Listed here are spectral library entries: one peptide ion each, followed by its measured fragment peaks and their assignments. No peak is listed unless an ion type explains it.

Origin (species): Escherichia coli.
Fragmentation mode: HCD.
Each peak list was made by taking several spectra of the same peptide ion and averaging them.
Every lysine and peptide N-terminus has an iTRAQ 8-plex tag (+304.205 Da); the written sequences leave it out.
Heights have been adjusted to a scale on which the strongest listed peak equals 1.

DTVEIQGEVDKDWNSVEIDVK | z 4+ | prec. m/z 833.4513
```text
101.072|0.24 "imm. Q"
102.056|0.30 "imm. E"
159.093|0.30 "imm. W"
229.120|0.16 "VE internal"
305.212|0.32 "tag ion"
420.240|0.30 "b(1)"
451.319|1.00 "y(1)"
521.288|0.20 "b(2)"
550.389|0.43 "y(2)"
620.357|0.30 "b(3)"
665.418|0.42 "y(3)"
749.401|0.82 "b(4)"
778.502|0.21 "y(4)"
862.487|0.29 "b(5)"
907.546|0.24 "y(5)"
969.521|0.19 "b(12)++"
990.544|0.15 "b(6)"
```
P(correct): 99%

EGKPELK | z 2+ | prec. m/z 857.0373
```text
305.212|0.76 "tag ion"
434.255|0.69 "b(1)"
451.321|0.77 "y(1)"
564.403|0.31 "y(2)"
790.500|1.00 "y(4)"
895.584|0.28 "a(3)"
923.578|0.70 "b(3)"
```
P(correct): 99%

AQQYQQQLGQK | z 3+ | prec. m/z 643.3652
```text
101.072|0.78 "imm. Q"
136.076|1.00 "imm. Y"
257.125|0.27 "QQ internal"
292.129|0.19 "QY internal"
305.210|0.31 "tag ion"
376.247|0.67 "b(1)"
451.316|0.63 "y(1)"
504.306|0.54 "b(2)"
632.366|0.86 "b(3)"
636.398|0.70 "y(3)"
749.483|0.23 "y(4)"
795.430|0.37 "b(4)"
923.489|0.28 "b(5)"
1051.546|0.15 "b(6)"
```
P(correct): 99%

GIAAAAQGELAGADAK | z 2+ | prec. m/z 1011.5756
```text
305.211|0.40 "tag ion"
362.234|1.00 "b(1)"
447.323|0.47 "a(2)"
451.319|0.79 "y(1)"
475.318|0.71 "b(2)"
522.357|0.67 "y(2)"
546.358|0.74 "b(3)"
617.394|0.62 "b(4)"
637.385|0.21 "y(3)"
688.432|0.54 "b(5)"
759.473|0.45 "b(6)"
765.437|0.24 "y(5)"
887.523|0.20 "b(7)"
1135.623|0.25 "y(9)"
1257.717|0.16 "b(11)"
1500.801|0.19 "b(14)"
```
P(correct): 99%